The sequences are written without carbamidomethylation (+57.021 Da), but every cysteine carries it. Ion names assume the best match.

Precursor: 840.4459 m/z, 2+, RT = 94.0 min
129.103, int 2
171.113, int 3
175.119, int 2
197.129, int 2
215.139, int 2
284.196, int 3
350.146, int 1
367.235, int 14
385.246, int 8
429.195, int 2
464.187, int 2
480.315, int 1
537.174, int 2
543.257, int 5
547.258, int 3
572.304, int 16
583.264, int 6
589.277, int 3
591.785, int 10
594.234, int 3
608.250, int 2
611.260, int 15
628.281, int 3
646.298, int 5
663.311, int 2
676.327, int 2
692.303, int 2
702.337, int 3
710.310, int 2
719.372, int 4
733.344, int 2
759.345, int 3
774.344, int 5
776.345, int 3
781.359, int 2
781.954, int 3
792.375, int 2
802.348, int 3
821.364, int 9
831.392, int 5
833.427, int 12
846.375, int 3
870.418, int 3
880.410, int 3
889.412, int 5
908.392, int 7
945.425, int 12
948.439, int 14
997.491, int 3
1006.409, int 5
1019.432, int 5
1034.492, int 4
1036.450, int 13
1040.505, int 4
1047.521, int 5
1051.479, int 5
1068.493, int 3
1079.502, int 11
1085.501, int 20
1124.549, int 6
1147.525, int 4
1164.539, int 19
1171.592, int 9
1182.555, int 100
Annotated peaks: 572.304 y5, 719.372 y6 +F, 833.427 y7 +N, 948.439 y8 +D, 1085.501 y9 +H, 543.257 y9^2, 1182.555 y10 +P, 591.785 y10^2, 171.113 b2 +AV, 284.196 b3 +L, 385.246 b4 +T, 129.103 y1-H2O, 702.337 y6-NH3, 1164.539 y10-H2O, 583.264 y10-NH3^2, 367.235 b4-H2O, 480.315 b5-H2O, 197.129 internal LT-H2O, 215.139 internal LT, 350.146 internal PHD, 464.187 internal PHDN, 611.260 internal PHDNF
Putative peptide: AVLTIPHDNFPEAQK
Chance of being right: 99%
PTMs: none
Chemical formula: C76H118N20O23
Bonds covered: 9 of 14
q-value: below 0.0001
Measured neutral mass: 1678.877 Da
Order not shown by the fragments: A1-V2, P11-K15

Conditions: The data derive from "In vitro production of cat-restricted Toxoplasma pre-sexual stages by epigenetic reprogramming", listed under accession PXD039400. Organisms in this study: Homo sapiens and Toxoplasma gondii RH. Infected human fibroblasts were lysed in cell lysis buffer. Proteins were stacked on a NuPAGE gel and digested in-gel with trypsin. NanoLC-MS/MS used a 200 cm µPAC column, a 360-min gradient and a Q Exactive HF. Sample conditions: strain: RH AP2XII-1 mAID / AP2XI-2 mAID; material: infected human foreskin fibroblast cells; genotype: AP2XII-1 and AP2XI-2 conditional double knockdown (auxin-inducible degron); treatment: indole-3-acetic acid (AP2 depletion); time: 48 h; medium: DMEM with 10% fetal bovine serum. Digestion enzyme: trypsin. The mass spectrometer used for acquisition was Q Exactive HF.